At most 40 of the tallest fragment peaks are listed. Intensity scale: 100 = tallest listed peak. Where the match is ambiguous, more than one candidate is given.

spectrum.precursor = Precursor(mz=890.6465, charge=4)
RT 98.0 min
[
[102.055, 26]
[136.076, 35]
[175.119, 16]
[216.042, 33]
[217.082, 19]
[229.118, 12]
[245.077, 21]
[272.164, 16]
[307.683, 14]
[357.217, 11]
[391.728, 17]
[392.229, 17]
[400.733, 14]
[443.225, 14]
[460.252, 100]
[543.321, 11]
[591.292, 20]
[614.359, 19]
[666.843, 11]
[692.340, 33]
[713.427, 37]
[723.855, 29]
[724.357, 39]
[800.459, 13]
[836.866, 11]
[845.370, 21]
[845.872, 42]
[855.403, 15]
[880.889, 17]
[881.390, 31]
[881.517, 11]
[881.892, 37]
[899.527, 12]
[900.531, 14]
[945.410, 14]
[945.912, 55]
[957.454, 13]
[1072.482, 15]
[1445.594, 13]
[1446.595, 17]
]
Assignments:
175.119	y1
460.252	y4
591.292	y5
692.340	y6
855.403	y7
543.321	b2
272.164	b2²⁺
614.359	b3
307.683	b3²⁺
713.427	b4
357.217	b4²⁺
800.459	b5
400.733	b5²⁺
899.527	b6
723.855	b11²⁺
845.370	b12²⁺
880.889	b13²⁺
945.410	b14²⁺
443.225	y4-NH3
391.728	b5-H2O²⁺
881.517	b6-H2O
217.082	SE internal
229.118	ID internal
245.077	DE internal
102.055	immonium E
136.076	immonium Y
216.042	immonium Y(ph)
392.229	b5-H2O²⁺ 13C
724.357	b11²⁺ 13C
845.872	b12²⁺ 13C
881.390	b13²⁺ 13C
881.892	b13²⁺ 13C2
900.531	b6 13C
Proposed peptide: [+304.2071]-THAVSVSETDDY[+79.9663]AEIIDEEDTYTMPSTR (prob. 98%)
Error: +0.3 ppm
Cleavages seen: 14 of 27
Species: Homo sapiens
Measured neutral mass: 3558.557 Da
Residues the ladder does not order: T1-H2, S7-D11, I15-T21, P25-T27

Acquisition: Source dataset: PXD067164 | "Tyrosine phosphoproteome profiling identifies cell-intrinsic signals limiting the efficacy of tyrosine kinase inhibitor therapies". Source organism: Homo sapiens. Sample details: material: cultured cancer cells; medium: RPMI-1640 with 10% FBS; extract: phosphotyrosine peptide immunoprecipitation then Fe-NTA enrichment. The sample was digested using trypsin. Acquisition details: instrument Orbitrap Exploris 480, fragmentation HCD.